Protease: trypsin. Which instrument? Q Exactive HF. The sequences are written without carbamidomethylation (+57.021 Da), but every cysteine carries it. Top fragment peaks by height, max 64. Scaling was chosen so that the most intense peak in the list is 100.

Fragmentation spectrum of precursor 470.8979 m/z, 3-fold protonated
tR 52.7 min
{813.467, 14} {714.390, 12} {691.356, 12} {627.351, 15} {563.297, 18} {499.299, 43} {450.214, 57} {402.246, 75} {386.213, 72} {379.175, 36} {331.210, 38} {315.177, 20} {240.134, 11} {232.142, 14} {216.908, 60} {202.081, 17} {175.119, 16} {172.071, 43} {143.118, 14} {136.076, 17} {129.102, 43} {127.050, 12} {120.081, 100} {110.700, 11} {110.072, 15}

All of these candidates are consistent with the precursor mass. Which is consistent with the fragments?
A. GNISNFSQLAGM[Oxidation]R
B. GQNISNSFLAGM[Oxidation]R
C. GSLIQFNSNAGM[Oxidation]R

The answer is A. Count the b and y ions that match: 6 for A, 4 for B and 3 for C.

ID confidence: 99%
Ions assigned:
mz,ion
120.081,imm(F)
172.071,b2
175.119,y1
315.177,y3-CH4SO
379.175,y3
386.213,y4-CH4SO
450.214,y4
499.299,y5-CH4SO
563.297,y5
691.356,y6
714.390,y7-CH4SO